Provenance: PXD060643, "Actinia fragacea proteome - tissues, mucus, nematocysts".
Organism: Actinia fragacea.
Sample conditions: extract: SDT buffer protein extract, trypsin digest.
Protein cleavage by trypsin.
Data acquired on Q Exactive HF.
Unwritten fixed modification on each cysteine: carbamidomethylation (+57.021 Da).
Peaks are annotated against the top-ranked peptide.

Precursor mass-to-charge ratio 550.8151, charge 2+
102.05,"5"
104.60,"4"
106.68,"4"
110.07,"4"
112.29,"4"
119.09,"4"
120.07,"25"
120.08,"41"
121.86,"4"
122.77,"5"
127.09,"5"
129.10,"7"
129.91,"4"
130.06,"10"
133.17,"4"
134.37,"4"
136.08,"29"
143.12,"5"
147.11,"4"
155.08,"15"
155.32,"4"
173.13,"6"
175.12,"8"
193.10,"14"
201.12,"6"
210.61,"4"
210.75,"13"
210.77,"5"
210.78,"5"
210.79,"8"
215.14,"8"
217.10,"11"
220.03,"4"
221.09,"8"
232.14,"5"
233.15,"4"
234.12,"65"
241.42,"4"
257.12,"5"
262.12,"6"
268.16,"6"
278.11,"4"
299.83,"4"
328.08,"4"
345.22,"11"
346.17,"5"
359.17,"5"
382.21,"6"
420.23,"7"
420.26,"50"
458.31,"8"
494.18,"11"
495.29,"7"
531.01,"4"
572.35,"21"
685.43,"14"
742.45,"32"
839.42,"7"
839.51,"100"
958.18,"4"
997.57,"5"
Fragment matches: imm(F) (120.08), internal PG-CO (127.09), internal PG (155.08), y1 (175.12), y2 (232.14), a2 (234.12), b2 (262.12), internal PGI (268.16), y3 (345.22), b3 (359.17), internal PGIN (382.21), y8 2+ (420.26), y4 (458.31), internal PGINI (495.29), y5 (572.35), y6 (685.43), y7 (742.45), y8 (839.51)
Best candidate: NFPGINIIGR (99%)
Mods: none | Molecular formula: C50H81N15O13 | Monoisotopic mass: 1099.6138 Da | Share of listed intensity explained: 58% | Backbone bonds with an ion: 8 of 9 | Measured neutral mass: 1099.616 Da | Order not shown by the fragments: N1-F2